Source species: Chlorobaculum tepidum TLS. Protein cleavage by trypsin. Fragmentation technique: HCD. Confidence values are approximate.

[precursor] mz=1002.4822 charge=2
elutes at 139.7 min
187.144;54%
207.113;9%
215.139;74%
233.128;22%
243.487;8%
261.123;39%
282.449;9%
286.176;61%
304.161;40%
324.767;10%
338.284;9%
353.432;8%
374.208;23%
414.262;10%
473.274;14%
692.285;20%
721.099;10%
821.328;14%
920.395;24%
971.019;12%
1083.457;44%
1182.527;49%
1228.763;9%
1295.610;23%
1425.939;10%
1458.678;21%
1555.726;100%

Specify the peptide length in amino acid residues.
Its length is 17 residues.

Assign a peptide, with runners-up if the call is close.
TLAYPYIVYVEGESDER [0.99]

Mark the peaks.
y2	304.161
y6	692.285
y7	821.328
y8	920.395
y9	1083.457
y10	1182.527
y11	1295.610
y12	1458.678
y13	1555.726
b2	215.139
b3	286.176
a2	187.144
internal YP-CO	233.128
internal YP	261.123
internal PYI	374.208
internal PYIV	473.274

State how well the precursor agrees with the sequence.
Computed m/z 1002.4835, giving -1.3 ppm error.